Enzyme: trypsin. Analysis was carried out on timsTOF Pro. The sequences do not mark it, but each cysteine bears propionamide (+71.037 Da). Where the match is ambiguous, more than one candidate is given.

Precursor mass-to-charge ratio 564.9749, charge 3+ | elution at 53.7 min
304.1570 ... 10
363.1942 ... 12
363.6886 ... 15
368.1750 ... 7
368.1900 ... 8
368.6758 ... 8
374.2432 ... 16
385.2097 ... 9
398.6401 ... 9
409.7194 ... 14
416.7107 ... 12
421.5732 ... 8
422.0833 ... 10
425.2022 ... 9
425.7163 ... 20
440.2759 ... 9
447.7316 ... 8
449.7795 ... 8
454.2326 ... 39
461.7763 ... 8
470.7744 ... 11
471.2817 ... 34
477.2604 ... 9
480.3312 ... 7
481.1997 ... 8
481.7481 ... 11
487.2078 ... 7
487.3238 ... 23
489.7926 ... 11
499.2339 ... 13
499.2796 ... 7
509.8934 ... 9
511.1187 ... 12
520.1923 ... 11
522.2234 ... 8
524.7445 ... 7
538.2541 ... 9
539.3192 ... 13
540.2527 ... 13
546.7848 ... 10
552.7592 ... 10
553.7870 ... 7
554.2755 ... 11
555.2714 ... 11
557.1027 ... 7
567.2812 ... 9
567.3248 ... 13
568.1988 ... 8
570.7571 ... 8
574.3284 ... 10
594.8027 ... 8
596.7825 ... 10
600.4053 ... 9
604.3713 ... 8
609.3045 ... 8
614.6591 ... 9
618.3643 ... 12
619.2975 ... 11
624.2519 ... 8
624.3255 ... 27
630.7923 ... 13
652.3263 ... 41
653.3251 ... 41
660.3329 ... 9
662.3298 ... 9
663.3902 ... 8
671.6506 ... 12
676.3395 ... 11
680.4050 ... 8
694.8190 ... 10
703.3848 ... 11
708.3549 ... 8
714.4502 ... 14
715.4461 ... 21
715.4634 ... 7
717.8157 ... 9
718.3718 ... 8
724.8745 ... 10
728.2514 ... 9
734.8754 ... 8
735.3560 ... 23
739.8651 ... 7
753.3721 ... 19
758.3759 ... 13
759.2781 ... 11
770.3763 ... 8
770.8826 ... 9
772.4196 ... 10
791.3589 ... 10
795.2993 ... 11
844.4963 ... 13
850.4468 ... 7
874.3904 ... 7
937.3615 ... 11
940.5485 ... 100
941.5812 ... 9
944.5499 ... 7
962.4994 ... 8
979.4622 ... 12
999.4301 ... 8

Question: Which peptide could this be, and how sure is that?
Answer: MVHGNITPENIILNK
Conf.: very strong

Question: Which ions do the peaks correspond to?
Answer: 368.1750 (b3); 368.1900 (b7-H2O^2); 368.6758 (b7-NH3^2); 374.2432 (y3); 416.7107 (b8-H2O^2); 425.2022 (b4); 425.7163 (b8^2); 454.2326 (PENI internal); 461.7763 (y8-H2O^2); 470.7744 (y8^2); 487.3238 (y4); 538.2541 (b10-H2O^2); 594.8027 (b11-H2O^2); 600.4053 (y5); 624.3255 (a6); 652.3263 (b6); 660.3329 (b12^2); 714.4502 (y6); 735.3560 (b7-H2O); 753.3721 (b7); 772.4196 (y14-H2O^2); 940.5485 (y8); 979.4622 (b9)

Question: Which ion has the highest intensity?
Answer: Peak m/z 940.5485 -> y8: the last 8 residues (PENIILNK), charge 1+.

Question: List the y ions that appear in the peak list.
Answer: y3, y4, y5, y6 and y8.

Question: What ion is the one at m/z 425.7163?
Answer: The signal at m/z 425.7163 corresponds to b8^2, namely the first 8 residues (MVHGNITP), charge 2+.

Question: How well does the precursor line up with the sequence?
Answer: Error in ppm: 0.0 (calculated m/z 564.9749).